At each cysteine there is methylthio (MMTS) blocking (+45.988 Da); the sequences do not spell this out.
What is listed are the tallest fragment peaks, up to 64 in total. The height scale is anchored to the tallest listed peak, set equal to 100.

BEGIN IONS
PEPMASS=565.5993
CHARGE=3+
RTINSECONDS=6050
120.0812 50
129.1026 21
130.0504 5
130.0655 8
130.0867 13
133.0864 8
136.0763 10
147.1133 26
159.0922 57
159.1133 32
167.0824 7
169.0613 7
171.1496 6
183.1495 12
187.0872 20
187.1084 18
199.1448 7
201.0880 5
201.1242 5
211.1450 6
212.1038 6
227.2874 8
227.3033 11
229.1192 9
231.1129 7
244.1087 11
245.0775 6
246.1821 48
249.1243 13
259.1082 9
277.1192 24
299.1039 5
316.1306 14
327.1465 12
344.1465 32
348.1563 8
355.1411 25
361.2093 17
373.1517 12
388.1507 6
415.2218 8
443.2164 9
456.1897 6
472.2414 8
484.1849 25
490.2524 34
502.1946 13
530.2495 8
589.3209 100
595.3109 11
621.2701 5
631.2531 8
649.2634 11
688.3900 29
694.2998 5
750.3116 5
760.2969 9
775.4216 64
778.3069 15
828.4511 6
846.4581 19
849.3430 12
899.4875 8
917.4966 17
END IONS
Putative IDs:
* EGWEFEAASVVEDVK (prob. 99%)
Elemental formula: C76H111N17O27
Precursor error: -4.4 ppm
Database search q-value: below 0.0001
What each peak is: y5 (589.3209), y7 (775.4216), immonium W (159.0922), immonium F (120.0812), y2 (246.1821), y4 (490.2524), VED internal (344.1465), SV-28 internal (159.1133), y6 (688.3900), y1 (147.1133), b4-18 (484.1849), b3-18 (355.1411), EF internal (277.1192), y1-18 (129.1026), y8 (846.4581), SV internal (187.1084), y3 (361.2093), y9 (917.4966), b6 (778.3069), WE internal (316.1306), EF-28 internal (249.1243), y1-17 (130.0867), b4 (502.1946), b3 (373.1517), b7 (849.3430), GW internal (244.1087), b5 (649.2634), b6-18 (760.2969), VE internal (229.1192), EF-18 internal (259.1082), VVED internal (443.2164), FEA internal (348.1563), y9-18 (899.4875), b5-18 (631.2531), y8-17^2 (415.2218), y4-18 (472.2414), b2-18 (169.0613), VV internal (199.1448), ED internal (245.0775), VV-28 internal (171.1496), y8-18 (828.4511), a5 (621.2701), a6 (750.3116), EA internal (201.0880), VE-28 internal (201.1242)

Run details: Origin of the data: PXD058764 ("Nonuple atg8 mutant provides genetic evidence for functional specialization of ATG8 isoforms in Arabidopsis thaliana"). The material is from Arabidopsis thaliana. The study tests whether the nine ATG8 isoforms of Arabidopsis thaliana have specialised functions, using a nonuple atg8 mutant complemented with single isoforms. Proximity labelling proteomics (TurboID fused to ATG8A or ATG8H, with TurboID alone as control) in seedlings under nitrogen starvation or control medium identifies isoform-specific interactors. Proteins were digested with trypsin. Data were collected with HCD fragmentation on Orbitrap Exploris 480.